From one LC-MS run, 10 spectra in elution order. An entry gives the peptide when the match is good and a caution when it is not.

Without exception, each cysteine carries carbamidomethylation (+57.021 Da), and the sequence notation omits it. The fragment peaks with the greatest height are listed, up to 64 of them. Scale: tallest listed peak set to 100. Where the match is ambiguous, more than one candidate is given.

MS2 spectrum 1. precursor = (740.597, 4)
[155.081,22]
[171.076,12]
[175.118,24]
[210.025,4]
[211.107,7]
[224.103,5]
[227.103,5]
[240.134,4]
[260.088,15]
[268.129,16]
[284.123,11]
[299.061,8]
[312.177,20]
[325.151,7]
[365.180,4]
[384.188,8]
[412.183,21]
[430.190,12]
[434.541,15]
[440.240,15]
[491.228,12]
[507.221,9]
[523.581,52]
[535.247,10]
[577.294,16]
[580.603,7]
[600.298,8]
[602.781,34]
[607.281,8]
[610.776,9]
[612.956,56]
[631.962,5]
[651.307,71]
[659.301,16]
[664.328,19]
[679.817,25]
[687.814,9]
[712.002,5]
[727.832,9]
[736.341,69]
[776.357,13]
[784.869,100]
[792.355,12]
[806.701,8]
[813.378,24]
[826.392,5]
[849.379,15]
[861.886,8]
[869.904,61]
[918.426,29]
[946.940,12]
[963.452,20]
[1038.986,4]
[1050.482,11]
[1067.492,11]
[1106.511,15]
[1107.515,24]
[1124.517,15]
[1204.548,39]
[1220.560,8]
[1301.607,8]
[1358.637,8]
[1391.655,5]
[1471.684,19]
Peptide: GLSGDLGPEGPSGPP[+15.9949]GPP[+15.9949]GPPGSGGGQSHQHR, highly likely
Modifications: oxidation on P15 and oxidation on P18 | Molecular formula: C123H187N41O45 | Protein match: Complement C1q subcomponent subunit C (C1QC, B5X3K9) | Protein positions: 82-113
What each peak is:
mz,ion
155.081,GP internal
171.076,P[+15.9949]G internal
175.118,y1
211.107,PP[+15.9949] internal
227.103,PE internal
240.134,b3-18
260.088,SGD internal
268.129,GPP[+15.9949] internal
284.123,GPE internal
312.177,y2
325.151,GPP[+15.9949]G internal
365.180,PP[+15.9949]GP internal
412.183,b5-18
430.190,b5
434.541,y13^3
440.240,y3
491.228,y15^3
523.581,y16^3
535.247,PP[+15.9949]GPP[+15.9949]G internal
577.294,y4
600.298,b7
602.781,y12^2
651.307,y13^2
664.328,y5
679.817,y14^2
712.002,y23^3
727.832,y15-17^2
736.341,y15^2
776.357,y16-17^2
784.869,y16^2
813.378,y17^2
826.392,b9
869.904,y18^2
918.426,y19^2
946.940,y20^2
963.452,y9
1038.986,y22^2
1050.482,y10
1067.492,b12
1106.511,b13-18
1124.517,b13
1204.548,y12
1301.607,y13
1358.637,y14
1471.684,y15

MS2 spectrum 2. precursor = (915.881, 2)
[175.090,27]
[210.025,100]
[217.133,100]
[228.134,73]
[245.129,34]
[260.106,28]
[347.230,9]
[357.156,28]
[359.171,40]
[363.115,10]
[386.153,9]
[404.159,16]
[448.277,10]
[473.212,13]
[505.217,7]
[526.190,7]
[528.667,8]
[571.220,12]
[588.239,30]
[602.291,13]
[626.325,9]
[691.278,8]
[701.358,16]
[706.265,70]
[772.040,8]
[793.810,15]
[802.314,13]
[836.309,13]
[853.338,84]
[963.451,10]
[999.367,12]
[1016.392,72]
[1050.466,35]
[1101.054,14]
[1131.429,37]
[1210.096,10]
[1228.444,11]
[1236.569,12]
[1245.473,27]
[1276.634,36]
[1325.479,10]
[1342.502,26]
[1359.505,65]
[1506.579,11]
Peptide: INPFNNDYFNGMCN[-17.0265]K, more likely than not; INPFNNDYFN[-17.0265]GMCNK, less likely
The fragments leave the site open.
What each peak is for the leading candidate:
mz,ion
217.133,PF-28 internal
228.134,b2
245.129,PF internal
359.171,NPF internal
404.159,y3
473.212,NPFN internal
588.239,PFNND internal
706.265,y6
793.810,y13-17^2
802.314,y13^2
836.309,y7-17
853.338,y7
999.367,y8-17
1016.392,y8
1131.429,y9
1228.444,y10-17
1245.473,y10
1342.502,y11-17
1359.505,y11
1506.579,y12

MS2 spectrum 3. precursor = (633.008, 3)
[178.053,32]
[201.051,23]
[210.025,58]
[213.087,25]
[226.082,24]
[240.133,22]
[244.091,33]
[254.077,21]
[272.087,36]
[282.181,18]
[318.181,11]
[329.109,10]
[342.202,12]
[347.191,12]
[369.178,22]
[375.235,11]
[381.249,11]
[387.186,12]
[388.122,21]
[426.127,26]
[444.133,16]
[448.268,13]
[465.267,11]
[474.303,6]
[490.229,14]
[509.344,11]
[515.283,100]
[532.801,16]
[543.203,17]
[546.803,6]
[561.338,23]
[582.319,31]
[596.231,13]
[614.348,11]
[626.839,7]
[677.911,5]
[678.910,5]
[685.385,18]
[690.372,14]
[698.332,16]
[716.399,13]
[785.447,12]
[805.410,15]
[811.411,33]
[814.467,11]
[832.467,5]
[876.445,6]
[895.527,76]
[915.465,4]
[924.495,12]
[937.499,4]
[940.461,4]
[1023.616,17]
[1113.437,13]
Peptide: [+27.9949]-DGAGDVAFIKPLAVPAAEK, highly likely
Modifications: formylation on the N-terminus | Molecular formula: C86H137N21O27
What each peak is:
mz,ion
201.051,b2
240.133,PAA internal
244.091,a3
254.077,b3-18
272.087,b3
282.181,PLA internal
318.181,VAF internal
329.109,b4
347.191,y3
369.178,PAAE internal
381.249,PLAV internal
426.127,b5-18
444.133,b5
448.268,y9^2
515.283,y5
543.203,b6
596.231,b7-18
614.348,y6
677.911,y13^2
685.385,y7
895.527,y9
1023.616,y10

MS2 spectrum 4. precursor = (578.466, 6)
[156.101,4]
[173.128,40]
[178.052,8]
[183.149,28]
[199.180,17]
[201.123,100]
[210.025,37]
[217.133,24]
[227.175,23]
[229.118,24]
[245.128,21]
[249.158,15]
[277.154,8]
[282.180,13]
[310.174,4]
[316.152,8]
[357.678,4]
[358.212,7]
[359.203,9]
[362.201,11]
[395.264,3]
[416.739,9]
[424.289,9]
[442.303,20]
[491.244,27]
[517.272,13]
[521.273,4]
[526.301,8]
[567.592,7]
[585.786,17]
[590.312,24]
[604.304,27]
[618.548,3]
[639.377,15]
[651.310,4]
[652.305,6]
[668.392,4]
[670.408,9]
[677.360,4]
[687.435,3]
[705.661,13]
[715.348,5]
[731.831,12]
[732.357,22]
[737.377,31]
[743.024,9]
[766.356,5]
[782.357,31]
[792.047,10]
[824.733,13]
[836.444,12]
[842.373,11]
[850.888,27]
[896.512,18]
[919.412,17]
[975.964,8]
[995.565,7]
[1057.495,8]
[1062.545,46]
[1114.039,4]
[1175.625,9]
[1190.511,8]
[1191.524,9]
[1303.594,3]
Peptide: GSPFPLALPLPFLYIHHTYEPNRPCHSFR at M+2, highly likely
Modifications: only the fixed ones | Molecular formula: C164H235N43O39S | Protein match: N-acetylmuramoyl-L-alanine amidase (LOC106564993, A0A1S3L7S4) | Protein positions: 322-350
What each peak is:
mz,ion
567.592,y13^3
585.786,y9^2
731.831,y11^2
743.024,y17^3
782.357,y12^2
792.047,y18^3
842.373,y13-17^2
850.888,y13^2
919.412,y14^2
975.964,y15^2
1057.495,y16^2
1114.039,y17^2

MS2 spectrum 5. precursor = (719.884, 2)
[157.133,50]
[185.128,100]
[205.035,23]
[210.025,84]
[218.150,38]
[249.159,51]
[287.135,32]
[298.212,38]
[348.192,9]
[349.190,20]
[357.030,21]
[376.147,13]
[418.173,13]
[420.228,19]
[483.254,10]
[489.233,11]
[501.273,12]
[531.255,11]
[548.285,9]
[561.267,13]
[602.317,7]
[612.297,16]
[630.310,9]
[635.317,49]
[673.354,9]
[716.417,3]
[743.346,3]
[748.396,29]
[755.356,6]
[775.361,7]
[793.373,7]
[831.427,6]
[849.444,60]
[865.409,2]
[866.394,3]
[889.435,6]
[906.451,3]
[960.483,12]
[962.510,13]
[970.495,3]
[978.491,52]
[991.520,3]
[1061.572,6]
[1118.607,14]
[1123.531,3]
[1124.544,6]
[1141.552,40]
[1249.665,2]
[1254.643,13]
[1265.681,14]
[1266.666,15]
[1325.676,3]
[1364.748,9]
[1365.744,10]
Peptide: LALYETISQAMKA, almost certain
Modifications: none | Molecular formula: C64H107N15O20S | Specificity: one end was not made by the enzyme
What each peak is:
mz,ion
157.133,a2
185.128,b2
218.150,y2
287.135,SQA internal
298.212,b3
348.192,ALY internal
349.190,y3
418.173,SQAM internal
420.228,y4
531.255,y5-17
548.285,y5
635.317,y6
673.354,b6-18
748.396,y7
849.444,y8
960.483,y9-18
978.491,y9
1141.552,y10
1254.643,y11
1325.676,y12

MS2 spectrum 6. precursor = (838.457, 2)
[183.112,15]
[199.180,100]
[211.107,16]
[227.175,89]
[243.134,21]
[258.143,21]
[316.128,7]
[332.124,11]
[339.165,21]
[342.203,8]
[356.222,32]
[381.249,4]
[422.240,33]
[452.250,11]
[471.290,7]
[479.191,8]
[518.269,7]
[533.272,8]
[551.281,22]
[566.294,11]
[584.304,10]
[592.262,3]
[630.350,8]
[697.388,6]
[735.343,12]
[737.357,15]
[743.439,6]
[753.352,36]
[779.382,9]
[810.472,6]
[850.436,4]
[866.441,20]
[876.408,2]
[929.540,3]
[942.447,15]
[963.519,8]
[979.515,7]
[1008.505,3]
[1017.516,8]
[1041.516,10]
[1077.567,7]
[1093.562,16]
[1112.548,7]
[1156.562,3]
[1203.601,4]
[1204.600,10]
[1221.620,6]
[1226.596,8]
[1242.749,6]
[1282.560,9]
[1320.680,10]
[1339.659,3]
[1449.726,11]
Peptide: IIEVQNLIW[+15.9949]EFQK, more likely than not
What each peak is:
mz,ion
199.180,a2
227.175,b2
243.134,IE internal
258.143,y2-17
332.124,W[+15.9949]E internal
342.203,IEV internal
356.222,b3
422.240,y3
479.191,W[+15.9949]EF internal
533.272,y4-18
551.281,y4
697.388,b6
735.343,y5-18
753.352,y5
810.472,b7
866.441,y6
979.515,y7
1093.562,y8
1203.601,y9-18
1204.600,y9-17
1221.620,y9
1320.680,y10
1449.726,y11

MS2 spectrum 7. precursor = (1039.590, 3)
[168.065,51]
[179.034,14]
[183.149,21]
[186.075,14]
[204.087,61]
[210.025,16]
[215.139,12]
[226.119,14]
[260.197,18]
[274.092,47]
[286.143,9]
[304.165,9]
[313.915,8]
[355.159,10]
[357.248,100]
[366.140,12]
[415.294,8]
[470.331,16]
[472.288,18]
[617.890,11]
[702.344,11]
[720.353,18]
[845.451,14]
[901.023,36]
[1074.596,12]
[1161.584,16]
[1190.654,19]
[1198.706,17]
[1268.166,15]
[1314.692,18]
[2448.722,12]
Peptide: FTEDKVQLLELPYRGEGITMVLILPLK at M+1, about even
What each peak is:
mz,ion
260.197,y2
357.248,y3
470.331,y4
702.344,b6-18
720.353,b6
1074.596,b9
1198.706,y21^2
1314.692,b23-18^2

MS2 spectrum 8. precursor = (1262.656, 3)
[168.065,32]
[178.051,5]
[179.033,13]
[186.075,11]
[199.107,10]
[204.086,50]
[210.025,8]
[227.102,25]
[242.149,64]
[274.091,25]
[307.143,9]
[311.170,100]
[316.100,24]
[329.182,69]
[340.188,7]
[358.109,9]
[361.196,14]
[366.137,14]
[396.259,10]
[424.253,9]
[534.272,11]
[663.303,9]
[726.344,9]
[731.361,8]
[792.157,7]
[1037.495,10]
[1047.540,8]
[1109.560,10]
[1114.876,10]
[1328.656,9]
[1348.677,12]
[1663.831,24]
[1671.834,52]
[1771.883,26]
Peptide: LQSIPEIN[+0.9840]EQLEHLYLQVNEINKFNLENICK at M+2, less likely; LQSIPEINEQLEHLYLQVN[+0.9840]EINKFNLENICK at M+2, less likely; LQSIPEINEQLEHLYLQVNEIN[+0.9840]KFNLENICK at M+2, less likely
What each peak is for the leading candidate:
mz,ion
199.107,PE-28 internal
227.102,PE internal
242.149,b2
307.143,y2
311.170,b3-18
329.182,b3
340.188,IPE internal
424.253,b4-18
534.272,y4
663.303,y5
1037.495,y8
1671.834,y27^2
1771.883,y29^2

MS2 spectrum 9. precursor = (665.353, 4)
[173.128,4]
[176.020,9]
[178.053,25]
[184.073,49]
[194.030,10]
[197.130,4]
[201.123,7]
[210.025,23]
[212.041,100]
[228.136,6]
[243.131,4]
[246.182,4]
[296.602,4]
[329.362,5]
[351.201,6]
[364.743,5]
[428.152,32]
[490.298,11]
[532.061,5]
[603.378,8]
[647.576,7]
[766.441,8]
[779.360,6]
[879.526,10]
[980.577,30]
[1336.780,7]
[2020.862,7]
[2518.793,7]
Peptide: DSNTLLSPMNTFGSLVTLYLGASKK at M+1, highly likely
Modifications: none | Molecular formula: C118H193N29O38S | Protein match: Angiotensinogen (ANGT, B5X4A7) | Protein positions: 106-130
What each peak is:
mz,ion
490.298,y5
603.378,y6
766.441,y7
879.526,y8
980.577,y9
1336.780,y13

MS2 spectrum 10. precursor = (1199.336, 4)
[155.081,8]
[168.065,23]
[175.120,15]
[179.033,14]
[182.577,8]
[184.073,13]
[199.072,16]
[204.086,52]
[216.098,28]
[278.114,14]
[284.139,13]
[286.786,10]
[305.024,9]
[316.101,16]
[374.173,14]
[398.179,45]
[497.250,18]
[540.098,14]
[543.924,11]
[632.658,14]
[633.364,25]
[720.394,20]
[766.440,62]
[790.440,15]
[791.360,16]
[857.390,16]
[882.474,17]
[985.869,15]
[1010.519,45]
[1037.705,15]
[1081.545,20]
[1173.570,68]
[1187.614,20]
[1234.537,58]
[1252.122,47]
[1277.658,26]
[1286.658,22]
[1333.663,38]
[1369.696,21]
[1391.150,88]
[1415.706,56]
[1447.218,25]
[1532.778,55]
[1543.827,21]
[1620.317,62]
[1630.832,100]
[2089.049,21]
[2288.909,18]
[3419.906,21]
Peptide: NTNNN[+0.9840]EYNRLPWNVGLLNYETIAEETVSKEIYEDTYTLLR at M+1, less likely; NTNN[+0.9840]NEYNRLPWNVGLLNYETIAEETVSKEIYEDTYTLLR at M+1, less likely; NTNNNEYN[+0.9840]RLPWNVGLLNYETIAEETVSKEIYEDTYTLLR at M+1, less likely; NTN[+0.9840]NNEYNRLPWNVGLLNYETIAEETVSKEIYEDTYTLLR at M+1, less likely
What each peak is for the leading candidate:
mz,ion
175.120,y1
199.072,b2-17
216.098,b2
278.114,YN internal
284.139,PW internal
497.250,y8-17^2
766.440,y6
857.390,b14-17^2
1010.519,y8
1173.570,y9
1187.614,y20^2
1234.537,b10
1252.122,y21^2
1286.658,y10
1333.663,y22^2
1415.706,y11
1447.218,y24^2
1543.827,y12
1630.832,y13
2089.049,y17

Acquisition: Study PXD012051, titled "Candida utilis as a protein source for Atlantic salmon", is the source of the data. The origin of the sample is Salmo salar. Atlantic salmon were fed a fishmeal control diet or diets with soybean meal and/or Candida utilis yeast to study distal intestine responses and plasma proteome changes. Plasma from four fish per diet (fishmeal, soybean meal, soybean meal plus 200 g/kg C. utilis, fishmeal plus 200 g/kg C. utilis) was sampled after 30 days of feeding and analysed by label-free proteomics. The sample: material: blood plasma. Protease used: trypsin. Spectra from Q Exactive.